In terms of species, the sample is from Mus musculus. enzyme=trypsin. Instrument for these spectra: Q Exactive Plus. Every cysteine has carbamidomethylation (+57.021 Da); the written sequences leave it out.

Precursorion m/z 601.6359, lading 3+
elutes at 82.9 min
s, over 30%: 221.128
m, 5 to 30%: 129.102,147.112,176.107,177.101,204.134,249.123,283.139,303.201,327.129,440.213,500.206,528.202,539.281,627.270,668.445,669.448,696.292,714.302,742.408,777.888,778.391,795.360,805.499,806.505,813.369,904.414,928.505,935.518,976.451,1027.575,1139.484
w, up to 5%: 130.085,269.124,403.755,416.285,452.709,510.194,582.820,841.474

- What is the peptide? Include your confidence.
  TFSDSTHVSVPNDIVGK
Probability correct: 99%

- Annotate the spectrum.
  y1-H2O = 129.102, y1-NH3 = 130.085, y1 = 147.112, y2 = 204.134, a2 = 221.128, b2 = 249.123, y3 = 303.201, internal-PND = 327.129, y4 = 416.285, internal-PNDI = 440.213, internal-PNDIV = 539.281, y11++ = 582.820, y7 = 742.408, y15++ = 777.888, y15++ M+1 = 778.391, y8 = 841.474, y9 = 928.505, y10 = 1027.575

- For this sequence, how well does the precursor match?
  The calculated m/z equals 601.6355; accordingly, the error equals +0.7 ppm.

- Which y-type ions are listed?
  y1, y2, y3, y4, y7, y8, y9, y10, y11 and y15.

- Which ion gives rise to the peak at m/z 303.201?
  m/z 303.201 is due to y3, that is, the last 3 residues (VGK), charge 1+.